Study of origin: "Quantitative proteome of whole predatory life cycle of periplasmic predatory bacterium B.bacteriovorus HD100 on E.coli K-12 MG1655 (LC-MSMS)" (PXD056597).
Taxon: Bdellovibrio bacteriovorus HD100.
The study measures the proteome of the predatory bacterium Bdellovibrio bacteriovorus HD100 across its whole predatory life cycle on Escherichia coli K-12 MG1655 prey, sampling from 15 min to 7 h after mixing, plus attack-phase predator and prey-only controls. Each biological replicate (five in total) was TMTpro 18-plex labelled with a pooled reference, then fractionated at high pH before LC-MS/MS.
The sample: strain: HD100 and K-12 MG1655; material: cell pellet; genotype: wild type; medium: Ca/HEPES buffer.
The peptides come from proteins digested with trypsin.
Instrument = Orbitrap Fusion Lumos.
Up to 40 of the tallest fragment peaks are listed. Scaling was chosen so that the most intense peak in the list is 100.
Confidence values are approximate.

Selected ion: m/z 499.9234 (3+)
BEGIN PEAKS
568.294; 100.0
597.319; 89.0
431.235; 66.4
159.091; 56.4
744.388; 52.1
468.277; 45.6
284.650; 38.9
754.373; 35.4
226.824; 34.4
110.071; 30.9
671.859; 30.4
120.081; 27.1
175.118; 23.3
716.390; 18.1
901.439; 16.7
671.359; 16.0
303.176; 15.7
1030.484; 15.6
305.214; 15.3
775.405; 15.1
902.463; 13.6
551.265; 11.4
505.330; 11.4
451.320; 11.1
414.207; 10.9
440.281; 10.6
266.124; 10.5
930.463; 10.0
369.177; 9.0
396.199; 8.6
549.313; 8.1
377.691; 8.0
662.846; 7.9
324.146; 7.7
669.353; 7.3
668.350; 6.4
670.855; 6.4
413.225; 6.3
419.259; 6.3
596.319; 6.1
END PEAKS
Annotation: Imm-H = 110.071, Imm-F = 120.081, Imm-W = 159.091, y1 = 175.118, internal HQ = 266.124, y4++ = 284.650, y2 = 303.176, whole tag = 305.214, internal WH = 324.146, y5-NH3++ = 369.177, y5++ = 377.691, y3-H2O = 413.225, y3-NH3 = 414.207, y3 = 431.235, a1 = 440.281, b1 = 468.277, y4-NH3 = 551.265, y4 = 568.294, b2 = 597.319, a3 = 716.390, b3 = 744.388, y5 = 754.373, y6 = 901.439, b4 = 930.463, y7 = 1030.484
Top hit: (tmtpro)-YEFWHQQR - 99%
Theoretical neutral mass: 1496.7485 Da; Matched intensity: 79%; Protein match: Similar to cell wall-associated protein wapA (Bd0109, Q6MRH5); Protein positions: 343-350; Species: Bdellovibrio bacteriovorus; Measured neutral mass: 1496.748 Da